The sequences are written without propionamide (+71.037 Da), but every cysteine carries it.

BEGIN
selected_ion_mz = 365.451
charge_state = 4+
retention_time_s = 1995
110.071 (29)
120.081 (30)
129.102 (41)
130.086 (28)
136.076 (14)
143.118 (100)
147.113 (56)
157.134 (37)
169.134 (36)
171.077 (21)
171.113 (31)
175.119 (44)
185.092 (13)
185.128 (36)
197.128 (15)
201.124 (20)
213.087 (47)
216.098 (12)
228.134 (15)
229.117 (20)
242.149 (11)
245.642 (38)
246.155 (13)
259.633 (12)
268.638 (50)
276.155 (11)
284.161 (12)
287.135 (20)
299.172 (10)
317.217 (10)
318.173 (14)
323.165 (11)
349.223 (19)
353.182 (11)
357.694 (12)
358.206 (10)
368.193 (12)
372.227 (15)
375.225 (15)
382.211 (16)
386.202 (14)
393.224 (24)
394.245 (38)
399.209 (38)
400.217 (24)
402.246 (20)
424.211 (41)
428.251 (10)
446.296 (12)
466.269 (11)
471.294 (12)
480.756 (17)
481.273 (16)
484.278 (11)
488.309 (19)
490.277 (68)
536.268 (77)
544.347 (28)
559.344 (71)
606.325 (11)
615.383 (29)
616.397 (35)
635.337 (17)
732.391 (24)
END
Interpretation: IATGGVIDPVHSHR
Posterior probability: 99%
Mods: none
Chemical formula: C63H103N21O19
Calculated mass: 1457.7739 Da
Explained intensity: 34%
Bonds covered: 9 of 13
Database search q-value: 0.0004
Explained peaks: 175.12 (y1); 399.21 (y3); 536.27 (y4); 268.64 (y4^2); 635.34 (y5); 318.17 (y5^2); 732.39 (y6); 424.21 (y7^2); 480.76 (y8^2); 185.13 (b2); 400.22 (b5); 259.63 (y4-18^2); 357.69 (y6-18^2); 382.21 (b5-18); 481.27 (b6-18); 157.13 (a2); 372.23 (a5); 216.10 (TGG internal); 287.14 (ATGG internal); 110.07 (Imm-H)

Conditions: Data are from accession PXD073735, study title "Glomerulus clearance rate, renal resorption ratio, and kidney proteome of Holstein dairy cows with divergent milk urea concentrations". The biological material was derived from Bos taurus. The sample: strain: German Holstein; material: kidney cortex and medulla; medium: total mixed ration, 15% crude protein. Proteolysis was carried out with trypsin. Tandem mass spectra were obtained on Q Exactive HF.